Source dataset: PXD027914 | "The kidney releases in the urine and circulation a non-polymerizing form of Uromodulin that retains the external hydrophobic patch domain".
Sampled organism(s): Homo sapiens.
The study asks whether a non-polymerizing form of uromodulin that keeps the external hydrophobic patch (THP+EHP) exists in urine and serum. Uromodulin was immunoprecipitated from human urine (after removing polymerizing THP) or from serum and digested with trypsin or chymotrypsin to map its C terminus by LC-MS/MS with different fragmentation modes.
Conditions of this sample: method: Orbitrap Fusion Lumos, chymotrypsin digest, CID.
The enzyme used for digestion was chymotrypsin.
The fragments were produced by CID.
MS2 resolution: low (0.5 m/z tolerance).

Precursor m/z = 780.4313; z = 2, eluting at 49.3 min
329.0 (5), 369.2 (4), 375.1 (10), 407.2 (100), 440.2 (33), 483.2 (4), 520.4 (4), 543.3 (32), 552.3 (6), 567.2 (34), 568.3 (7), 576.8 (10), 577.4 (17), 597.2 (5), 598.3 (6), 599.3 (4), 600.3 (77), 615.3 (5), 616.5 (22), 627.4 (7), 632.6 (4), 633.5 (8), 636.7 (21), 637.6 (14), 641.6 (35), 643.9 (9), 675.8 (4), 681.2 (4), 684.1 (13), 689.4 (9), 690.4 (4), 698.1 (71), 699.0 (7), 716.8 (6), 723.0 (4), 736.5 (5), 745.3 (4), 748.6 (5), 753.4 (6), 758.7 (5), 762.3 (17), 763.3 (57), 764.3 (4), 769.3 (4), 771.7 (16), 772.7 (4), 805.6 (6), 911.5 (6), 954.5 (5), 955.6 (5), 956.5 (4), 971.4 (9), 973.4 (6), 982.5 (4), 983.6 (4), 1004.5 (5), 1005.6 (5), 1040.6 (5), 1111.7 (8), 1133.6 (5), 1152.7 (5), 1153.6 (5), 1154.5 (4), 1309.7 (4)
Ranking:
#1 KAVQEAQRAGIEIF: very strong
Modifications: none | Molecular formula: C69H114N20O21 | Monoisotopic mass: 1558.8467 Da | Mass error: +0.8 ppm | Bonds covered: 9 of 13 | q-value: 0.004 | Source protein: Collagen alpha-1(VI) chain (COL6A1, P12109) | Organism: Homo sapiens | Measured neutral mass: 1558.848 Da | Residues the ladder does not order: K1-Q4, G10-I11
Peak identities: 567.2 = y10²⁺ | 576.8 = b11²⁺ | 627.4 = b6 | 641.6 = b12²⁺ | 698.1 = b13²⁺ | 771.7 = precursor-H2O²⁺ | 805.6 = y7 | 911.5 = b8 | 982.5 = b9 | 1004.5 = y9 | 1133.6 = y10 | 1152.7 = b11 | 1153.6 = b11 M+1